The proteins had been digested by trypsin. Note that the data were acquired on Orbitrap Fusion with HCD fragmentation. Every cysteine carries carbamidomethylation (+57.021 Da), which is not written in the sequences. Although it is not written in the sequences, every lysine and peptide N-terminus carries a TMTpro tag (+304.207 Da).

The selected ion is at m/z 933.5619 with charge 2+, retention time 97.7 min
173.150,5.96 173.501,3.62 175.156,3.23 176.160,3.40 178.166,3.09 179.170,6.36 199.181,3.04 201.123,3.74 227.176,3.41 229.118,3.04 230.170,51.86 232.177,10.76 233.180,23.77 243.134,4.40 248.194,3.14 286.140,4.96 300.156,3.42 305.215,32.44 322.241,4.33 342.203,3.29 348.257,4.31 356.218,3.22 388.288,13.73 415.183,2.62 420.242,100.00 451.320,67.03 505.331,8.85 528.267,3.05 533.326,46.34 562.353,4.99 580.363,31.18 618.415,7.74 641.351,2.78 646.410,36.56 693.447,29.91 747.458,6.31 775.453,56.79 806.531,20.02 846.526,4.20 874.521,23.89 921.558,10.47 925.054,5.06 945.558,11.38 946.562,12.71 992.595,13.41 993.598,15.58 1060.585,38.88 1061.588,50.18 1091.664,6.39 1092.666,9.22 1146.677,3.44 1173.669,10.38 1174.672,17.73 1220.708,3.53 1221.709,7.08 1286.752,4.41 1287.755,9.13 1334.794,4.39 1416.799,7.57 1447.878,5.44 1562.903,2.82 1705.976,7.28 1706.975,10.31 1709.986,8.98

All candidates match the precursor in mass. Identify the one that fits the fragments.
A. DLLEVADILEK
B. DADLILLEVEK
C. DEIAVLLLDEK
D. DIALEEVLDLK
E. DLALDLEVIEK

The answer is A.

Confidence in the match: very likely
Peak labels: [(199.181, "LL-CO internal"), (201.123, "EV-CO internal"), (227.176, "LL internal"), (229.118, "EV internal"), (243.134, "LE internal"), (286.140, "VAD internal"), (300.156, "EVA internal"), (305.215, "tag ion"), (342.203, "LEV internal"), (356.218, "LLE internal"), (415.183, "EVAD internal"), (420.242, "b1"), (451.320, "y1"), (505.331, "a2"), (533.326, "b2"), (562.353, "y2-H2O"), (580.363, "y2"), (618.415, "a3"), (646.410, "b3"), (693.447, "y3"), (747.458, "a4"), (775.453, "b4"), (806.531, "y4"), (846.526, "a5"), (874.521, "b5"), (921.558, "y5"), (945.558, "b6"), (946.562, "b6 M+1"), (992.595, "y6"), (993.598, "y6 M+1"), (1060.585, "b7"), (1061.588, "b7 M+1"), (1091.664, "y7"), (1173.669, "b8"), (1220.708, "y8"), (1286.752, "b9")]